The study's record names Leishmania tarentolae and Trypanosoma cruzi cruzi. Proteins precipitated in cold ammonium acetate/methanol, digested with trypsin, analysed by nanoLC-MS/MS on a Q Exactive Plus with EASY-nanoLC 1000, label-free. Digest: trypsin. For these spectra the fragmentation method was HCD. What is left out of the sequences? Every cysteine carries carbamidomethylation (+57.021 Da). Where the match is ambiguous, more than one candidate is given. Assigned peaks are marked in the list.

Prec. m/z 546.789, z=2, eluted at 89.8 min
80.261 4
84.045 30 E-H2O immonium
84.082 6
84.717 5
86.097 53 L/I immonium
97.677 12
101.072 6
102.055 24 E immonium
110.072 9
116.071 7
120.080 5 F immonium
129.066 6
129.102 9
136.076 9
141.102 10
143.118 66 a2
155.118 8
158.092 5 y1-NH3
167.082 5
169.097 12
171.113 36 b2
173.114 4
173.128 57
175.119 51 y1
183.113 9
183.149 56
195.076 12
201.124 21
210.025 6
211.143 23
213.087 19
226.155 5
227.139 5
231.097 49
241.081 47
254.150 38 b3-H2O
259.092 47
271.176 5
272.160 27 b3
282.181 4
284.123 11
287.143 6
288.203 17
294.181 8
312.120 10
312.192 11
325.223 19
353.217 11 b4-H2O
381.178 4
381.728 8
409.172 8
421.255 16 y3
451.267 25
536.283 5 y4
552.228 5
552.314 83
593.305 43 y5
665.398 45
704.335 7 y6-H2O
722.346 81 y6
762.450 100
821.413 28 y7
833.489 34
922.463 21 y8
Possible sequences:
1. GLTVEGDFVR - firm, 99%
Modifications: none | Chemical formula: C48H77N13O16 | Calculated mass: 1091.5611 Da | Matched intensity: 39% | Backbone bonds with an ion: 7 of 9 | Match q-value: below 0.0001 | Protein match: Uncharacterized protein (LtaPh_0200500, A0A640K7N5) | Location: 318-327 | Order not shown by the fragments: G1-L2, F8-V9
Looks chimeric with: EEAPLTYLR [z=2] - b2 259.092, y2 288.203, y3 451.267, y4 552.314, y5 665.398, y6 762.450, y7 833.489